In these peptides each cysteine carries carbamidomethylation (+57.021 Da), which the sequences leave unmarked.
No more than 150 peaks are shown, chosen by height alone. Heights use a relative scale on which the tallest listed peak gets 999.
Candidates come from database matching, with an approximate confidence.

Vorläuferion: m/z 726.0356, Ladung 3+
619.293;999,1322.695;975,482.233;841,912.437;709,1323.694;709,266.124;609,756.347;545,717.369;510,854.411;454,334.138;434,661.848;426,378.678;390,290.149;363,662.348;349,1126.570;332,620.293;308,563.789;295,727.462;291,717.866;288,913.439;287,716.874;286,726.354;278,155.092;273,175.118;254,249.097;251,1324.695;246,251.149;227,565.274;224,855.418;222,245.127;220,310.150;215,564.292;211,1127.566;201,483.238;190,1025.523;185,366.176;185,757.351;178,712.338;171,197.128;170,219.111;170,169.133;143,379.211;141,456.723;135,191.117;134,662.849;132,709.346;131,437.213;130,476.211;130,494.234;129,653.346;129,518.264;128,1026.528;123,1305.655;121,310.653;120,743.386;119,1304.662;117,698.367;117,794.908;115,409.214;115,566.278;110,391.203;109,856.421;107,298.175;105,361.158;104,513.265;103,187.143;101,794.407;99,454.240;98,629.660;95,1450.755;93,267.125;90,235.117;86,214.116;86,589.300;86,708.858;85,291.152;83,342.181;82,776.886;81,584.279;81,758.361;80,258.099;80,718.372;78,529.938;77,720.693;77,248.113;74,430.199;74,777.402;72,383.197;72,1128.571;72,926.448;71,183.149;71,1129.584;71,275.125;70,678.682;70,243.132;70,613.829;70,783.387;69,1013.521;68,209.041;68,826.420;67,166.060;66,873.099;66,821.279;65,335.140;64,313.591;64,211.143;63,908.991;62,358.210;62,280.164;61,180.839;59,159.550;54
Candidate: AAFADLHQPVTLGVHHGSYR [0.99]
PTMs: none | Theoretical neutral mass: 2175.0974 Da | Intensity explained: 75% | Organism: Nitrospira moscoviensis
Peak assignments: int PV-CO 169.133; y1 175.118; int AF-CO 191.117; int PV 197.128; int AF 219.111; int LH 251.149; int HQ 266.124; int HQ iso1 267.125; int HH 275.125; int PVT-H2O 280.164; b3 290.149; b3 iso1 291.152; int PVT 298.175; y5(2+) 310.150; y5(2+) iso1 310.653; int FAD 334.138; int FAD iso1 335.140; int DLH 366.176; y6(2+) 378.678; int ADLH 437.213; y8(2+) 456.723; b5 476.211; y4 482.233; y4 iso1 483.238; int DLHQ 494.234; y9(2+) 513.265; y10(2+) 563.789; y10(2+) iso1 564.292; b6 589.300; y5 619.293; y5 iso1 620.293; y17(3+) 629.660; y12(2+) 661.848; y12(2+) iso1 662.348; y12(2+) iso2 662.849; y18(3+) 678.682; y13-H2O(2+) 716.874; y13-NH3(2+) 717.369; y13-NH3(2+) iso1 717.866; y13-NH3(2+) iso2 718.372; y6 756.347; y6 iso1 757.351; y6 iso2 758.361; y14(2+) 794.407; y14(2+) iso1 794.908; a8 826.420; b8 854.411; b8 iso1 855.418; b8 iso2 856.421; y8 912.437; y8 iso1 913.439; y9 1025.523; y9 iso1 1026.528; y10 1126.570; y10 iso1 1127.566; y10 iso2 1128.571; b13-NH3 1304.662; y12-NH3 1305.655; y12 1322.695; y12 iso1 1323.694; y12 iso2 1324.695; y13 1450.755

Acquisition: Taxon: Nitrospira moscoviensis. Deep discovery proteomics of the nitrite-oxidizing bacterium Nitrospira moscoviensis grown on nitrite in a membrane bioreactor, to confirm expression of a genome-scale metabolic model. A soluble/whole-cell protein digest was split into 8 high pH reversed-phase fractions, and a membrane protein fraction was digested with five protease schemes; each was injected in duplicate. Recorded for this sample: run type: fraction series; strain: M-1; genome: NZ_CP011801.1; material: cells; medium: NOB mineral salts medium with nitrite; setting: membrane bioreactor, steady state; extract: soluble protein fraction, high pH reversed-phase fractionated; fraction: high pH fraction 6. Digestion was done with trypsin. The peptides were measured on Q Exactive.